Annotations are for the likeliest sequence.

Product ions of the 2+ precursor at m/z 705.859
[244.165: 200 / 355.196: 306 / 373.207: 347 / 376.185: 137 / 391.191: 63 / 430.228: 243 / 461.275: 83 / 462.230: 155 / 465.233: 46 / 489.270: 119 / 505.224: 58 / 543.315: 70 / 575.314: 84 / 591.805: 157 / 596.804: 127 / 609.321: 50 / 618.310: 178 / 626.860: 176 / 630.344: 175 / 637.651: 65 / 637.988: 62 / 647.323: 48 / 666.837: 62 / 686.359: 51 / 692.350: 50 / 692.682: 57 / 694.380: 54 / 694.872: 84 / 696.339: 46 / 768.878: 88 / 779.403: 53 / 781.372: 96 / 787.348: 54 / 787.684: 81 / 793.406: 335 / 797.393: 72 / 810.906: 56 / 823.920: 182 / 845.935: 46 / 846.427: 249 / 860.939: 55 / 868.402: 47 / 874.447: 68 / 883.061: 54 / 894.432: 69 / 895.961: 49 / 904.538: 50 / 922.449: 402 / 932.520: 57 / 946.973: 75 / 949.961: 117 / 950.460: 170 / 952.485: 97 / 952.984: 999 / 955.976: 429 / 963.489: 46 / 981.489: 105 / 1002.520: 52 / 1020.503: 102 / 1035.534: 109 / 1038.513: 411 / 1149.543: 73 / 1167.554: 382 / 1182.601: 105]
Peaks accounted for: 244.165 = y2, 373.207 = y3, 430.228 = y4, 543.315 = y5, 630.344 = y6, 793.406 = y7, 922.449 = y8, 1035.534 = y9, 1182.601 = y10, 591.805 = y10^2, 376.185 = b3, 489.270 = b4, 618.310 = b5, 781.372 = b6, 868.402 = b7, 981.489 = b8, 1038.513 = b9, 1167.554 = b10, 355.196 = y3-H2O, 1020.503 = b9-H2O, 1149.543 = b10-H2O, 461.275 = a4, 505.224 = internal-DFIE
Candidate: IDFIEYSLGEPK
Confidence: 50%
Competing matches: IDFLEYSLGEPK (50%)
Measured neutral mass: 1409.703 Da

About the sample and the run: The protein sample was treated with trypsin for digestion. The spectra come from LTQ Orbitrap Velos, and fragmentation was by CID.